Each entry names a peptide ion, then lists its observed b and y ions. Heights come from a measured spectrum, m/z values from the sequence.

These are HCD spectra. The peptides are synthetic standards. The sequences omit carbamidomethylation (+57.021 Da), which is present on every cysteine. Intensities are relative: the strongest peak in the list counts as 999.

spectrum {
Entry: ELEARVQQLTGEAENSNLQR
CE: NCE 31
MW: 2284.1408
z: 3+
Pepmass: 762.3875
m/z       rel. int. annotation
175.12    290       y(1)
243.13    190       b(2)
303.18    260       y(2)
366.19    10        y(6)++
372.18    50        b(3)
413.72    50        b(7)++
416.26    150       y(3)
466.23    20        y(8)++
477.75    340       b(8)++
530.30    220       y(4)
534.30    120       b(9)++
559.27    10        y(10)++
584.82    180       b(10)++
599.31    140       b(5)
609.79    40        y(11)++
613.33    60        b(11)++
617.34    420       y(5)
677.85    60        b(12)++
698.38    130       b(6)
713.37    100       b(13)++
730.36    10        y(13)++
731.38    999       y(6)
826.44    390       b(7)
860.42    909       y(7)
878.43    10        b(16)++
921.97    20        y(16)++
931.46    889       y(8)
954.50    549       b(8)
957.49    120       y(17)++
1022.01   270       y(18)++
1060.50   230       y(9)
1067.58   340       b(9)
1078.56   10        y(19)++
1117.52   789       y(10)
1168.63   160       b(10)
1218.57   500       y(11)
1225.65   90        b(11)
1331.66   60        y(12)
1354.70   120       b(12)
1425.73   20        b(13)
1459.71   20        y(13)
}

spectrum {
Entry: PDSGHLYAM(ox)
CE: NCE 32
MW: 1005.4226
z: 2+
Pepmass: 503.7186
m/z       rel. int. annotation
166.05    550       y(1)
213.09    92        b(2)
237.09    316       y(2)
247.60    41        b(5)++
300.12    20        b(3)
304.15    71        b(6)++
385.68    51        b(7)++
400.15    51        y(3)
494.20    285       b(5)
513.24    31        y(4)
607.28    999       b(6)
650.30    31        y(5)
770.35    71        b(7)
794.35    61        y(7)
841.38    61        b(8)
909.38    92        y(8)
}

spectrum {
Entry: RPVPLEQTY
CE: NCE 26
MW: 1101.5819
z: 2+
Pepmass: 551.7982
m/z       rel. int. annotation
182.08    519       y(1)
225.64    30        b(4)++
254.16    130       b(2)
283.13    569       y(2)
346.71    80        b(6)++
353.23    599       b(3)
410.74    210       b(7)++
411.19    70        y(3)
461.26    490       b(8)++
563.37    310       b(5)
692.41    599       b(6)
750.37    230       y(6)
820.47    999       b(7)
849.44    50        y(7)
921.52    519       b(8)
}

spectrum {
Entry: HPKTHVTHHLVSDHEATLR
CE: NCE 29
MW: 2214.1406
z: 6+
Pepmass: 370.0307
m/z       rel. int. annotation
175.12    999       y(1)
235.12    210       b(2)
288.20    920       y(2)
301.16    79        b(5)++
350.70    53        b(6)++
359.19    184       b(9)+++
363.70    184       y(6)++
389.25    237       y(3)
396.88    131       b(10)+++
401.22    105       b(7)++
421.21    53        y(7)++
429.91    53        b(11)+++
460.29    289       y(4)
464.26    79        b(4)
464.73    237       y(8)++
469.75    421       b(8)++
472.24    26        y(12)+++
497.26    368       b(13)+++
514.26    53        y(9)++
538.28    237       b(9)++
542.95    105       b(14)+++
589.33    210       y(5)
594.82    53        b(10)++
601.32    26        b(5)
726.39    53        y(6)
745.39    184       b(13)++
801.44    53        b(7)
841.42    26        y(7)
938.50    26        b(8)
}

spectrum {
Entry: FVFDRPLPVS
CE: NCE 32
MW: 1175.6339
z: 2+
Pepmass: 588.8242
m/z       rel. int. annotation
106.05    30        y(1)
205.12    10        y(2)
247.14    170       b(2)
302.17    160       y(3)
333.17    10        b(5)++
381.70    50        b(6)++
438.24    60        b(7)++
486.77    110       b(8)++
665.34    60        b(5)
668.41    50        y(6)
762.39    50        b(6)
783.44    120       y(7)
875.48    569       b(7)
930.50    999       y(8)
972.53    10        b(8)
1029.57   70        y(9)
1071.60   30        b(9)
}

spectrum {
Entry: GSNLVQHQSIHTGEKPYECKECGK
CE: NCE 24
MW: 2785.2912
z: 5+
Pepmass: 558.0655
m/z       rel. int. annotation
145.06    999       b(2)
147.11    71        y(1)
259.10    464       b(3)
364.16    71        y(3)
372.19    500       b(4)
390.84    107       y(9)+++
391.17    428       y(6)++
471.26    143       b(5)
574.92    285       y(14)+++
585.75    71        y(9)++
612.62    71        y(15)+++
621.30    71        y(5)
641.63    214       y(16)+++
669.33    71        b(18)+++
684.32    214       y(17)+++
730.00    500       y(18)+++
742.83    214       y(12)++
772.69    250       y(19)+++
793.35    250       y(13)++
805.71    285       y(20)+++
861.88    71        y(14)++
}

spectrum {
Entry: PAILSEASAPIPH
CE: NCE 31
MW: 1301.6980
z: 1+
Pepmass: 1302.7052
m/z       rel. int. annotation
156.08    60        y(1)
169.10    110       b(2)
253.13    999       y(2)
282.18    170       b(3)
366.21    40        y(3)
395.27    130       b(4)
463.27    290       y(4)
482.30    90        b(5)
534.30    90        y(5)
611.34    100       b(6)
621.34    80        y(6)
682.38    130       b(7)
692.37    100       y(7)
769.41    100       b(8)
840.45    100       b(9)
908.45    40        y(9)
937.50    70        b(10)
}

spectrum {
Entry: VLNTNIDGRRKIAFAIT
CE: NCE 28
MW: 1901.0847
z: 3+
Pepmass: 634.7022
m/z       rel. int. annotation
120.07    490       y(1)
213.16    360       b(2)
233.15    120       y(2)
327.20    50        b(3)
428.25    10        b(4)
542.29    10        b(5)
566.85    100       y(10)++
635.38    200       y(6)
680.91    10        y(12)++
690.91    10        b(12)++
726.43    30        b(13)++
737.93    40        y(13)++
770.40    20        b(7)
788.45    100       y(14)++
799.96    90        b(14)++
835.48    999       b(15)++
845.47    729       y(15)++
892.02    629       b(16)++
902.02    200       y(16)++
}